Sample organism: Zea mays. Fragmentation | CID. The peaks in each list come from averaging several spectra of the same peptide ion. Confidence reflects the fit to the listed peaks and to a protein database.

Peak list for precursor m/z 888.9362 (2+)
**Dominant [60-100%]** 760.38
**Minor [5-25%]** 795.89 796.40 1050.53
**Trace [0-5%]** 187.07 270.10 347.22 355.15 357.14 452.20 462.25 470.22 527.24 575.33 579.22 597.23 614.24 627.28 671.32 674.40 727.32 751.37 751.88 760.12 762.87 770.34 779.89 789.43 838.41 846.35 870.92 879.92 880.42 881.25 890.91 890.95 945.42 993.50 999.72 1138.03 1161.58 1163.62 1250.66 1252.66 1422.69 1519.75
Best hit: DAAPN(+0.98)GSLGGFDVIDTVK
Chance of being right: 99%
Mods: deamidation on N5
Calculated monoisotopic mass: 1775.8578 Da
Share of listed intensity explained: 87%
Fragment ions: 187.07 is b2, 270.10 is internal-PN(+0.98)G, 347.22 is y3, 355.15 is b4, 357.14 is internal-PN(+0.98)GS, 462.25 is y4, 470.22 is internal-PN(+0.98)GSL, 527.24 is internal-PN(+0.98)GSLG, 575.33 is y5, 614.24 is b7, 674.40 is y6, 727.32 is b8, 751.37 is y15-H2O^2, 751.88 is y15-NH3^2, 760.38 is y15^2, 789.43 is y7, 795.89 is y16^2, 796.40 is y16^2 iso1, 879.92 is prec-H2O^2, 880.42 is prec-NH3^2, 993.50 is y9, 1050.53 is y10, 1163.62 is y11, 1250.66 is y12, 1422.69 is y14, 1519.75 is y15